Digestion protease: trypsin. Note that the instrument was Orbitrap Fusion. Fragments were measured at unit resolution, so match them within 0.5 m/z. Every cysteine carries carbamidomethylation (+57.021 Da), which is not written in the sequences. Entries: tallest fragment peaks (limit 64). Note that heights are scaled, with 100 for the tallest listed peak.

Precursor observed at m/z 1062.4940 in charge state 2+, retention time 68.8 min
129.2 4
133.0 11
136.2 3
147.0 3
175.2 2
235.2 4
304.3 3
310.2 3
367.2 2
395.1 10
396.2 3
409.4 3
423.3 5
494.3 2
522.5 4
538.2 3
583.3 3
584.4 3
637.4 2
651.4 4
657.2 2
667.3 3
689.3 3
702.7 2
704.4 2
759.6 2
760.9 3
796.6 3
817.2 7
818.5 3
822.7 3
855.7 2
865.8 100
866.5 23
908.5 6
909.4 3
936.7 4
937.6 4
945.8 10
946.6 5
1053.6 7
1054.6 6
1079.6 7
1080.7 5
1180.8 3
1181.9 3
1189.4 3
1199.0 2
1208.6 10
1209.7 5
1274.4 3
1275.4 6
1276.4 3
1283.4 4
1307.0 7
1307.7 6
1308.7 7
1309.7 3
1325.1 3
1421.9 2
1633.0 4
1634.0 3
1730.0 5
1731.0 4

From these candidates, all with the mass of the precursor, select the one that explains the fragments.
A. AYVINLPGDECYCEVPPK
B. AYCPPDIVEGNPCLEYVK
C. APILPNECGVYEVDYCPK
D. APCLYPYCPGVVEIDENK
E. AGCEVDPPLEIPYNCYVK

Chosen: B (AYCPPDIVEGNPCLEYVK).

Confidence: high, 99%
Identified fragments: y1-H2O+ 129.2 | imm. Y 136.2 | y1+ 147.0 | b2+ 235.2 | a3+ 367.2 | b3+ 395.1 | b3+ isotope 396.2 | y3+ 409.4 | y4+ 538.2 | y5+ 651.4 | b6+ 704.4 | y15++ 865.8 | y7+ 908.5 | y7+ isotope 909.4 | y16++ 945.8 | p-H2O++ 1053.6 | y9+ 1079.6 | y9+ isotope 1080.7 | y10+ 1208.6 | y10+ isotope 1209.7 | y11+ 1307.7 | y14+ 1633.0 | y14+ isotope 1634.0 | y15+ 1730.0 | y15+ isotope 1731.0